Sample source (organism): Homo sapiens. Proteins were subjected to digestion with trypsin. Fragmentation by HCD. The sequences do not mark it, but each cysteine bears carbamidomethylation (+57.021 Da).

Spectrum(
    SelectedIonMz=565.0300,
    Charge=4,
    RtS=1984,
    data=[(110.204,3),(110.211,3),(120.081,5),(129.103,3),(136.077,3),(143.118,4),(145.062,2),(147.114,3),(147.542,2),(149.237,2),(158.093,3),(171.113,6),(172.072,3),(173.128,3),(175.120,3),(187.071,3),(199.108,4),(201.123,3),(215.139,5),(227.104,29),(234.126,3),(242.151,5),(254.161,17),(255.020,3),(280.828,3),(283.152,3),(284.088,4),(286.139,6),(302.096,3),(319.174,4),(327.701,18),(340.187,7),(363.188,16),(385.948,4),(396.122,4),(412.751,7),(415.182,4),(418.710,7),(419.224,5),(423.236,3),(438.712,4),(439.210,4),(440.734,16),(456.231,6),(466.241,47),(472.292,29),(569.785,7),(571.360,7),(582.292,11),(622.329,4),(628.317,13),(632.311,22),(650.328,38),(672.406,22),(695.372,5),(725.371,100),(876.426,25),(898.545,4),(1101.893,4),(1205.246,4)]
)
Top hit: PRPDPSPEIEGDLQPATHGSR via the M+1 peak
Reliability: 90%
Monoisotopic mass: 2255.0931 Da
Cleavages seen: 10 of 20
Protein: NADH dehydrogenase [ubiquinone] 1 alpha subcomplex subunit 8 (NDUFA8, P51970)
Location: 146-166
Species: Homo sapiens
Neutral mass: 2256.091 Da (M+1 peak)
Order not shown by the fragments: P1-R2, P3-D4, P5-S6, P7-E8, I9-E10, G11-Q14, A16-T17, G19-S20
Interpreted peaks: 175.120 is y1, 319.174 is y3, 456.231 is y4, 628.317 is y6, 725.371 is y7, 363.188 is y7^2+, 569.785 is y11^2+, 254.161 is b2, 466.241 is b4, 650.328 is b6, 876.426 is b8, 438.712 is b8^2+, 158.093 is y1-17, 439.210 is y4-17, 632.311 is b6-18, 622.329 is a6, 145.062 is internal GS, 187.071 is internal EG, 199.108 is internal PE-28, 227.104 is internal PE, 242.151 is internal LQ, 286.139 is internal GDL, 340.187 is internal PEI, 415.182 is internal IEGD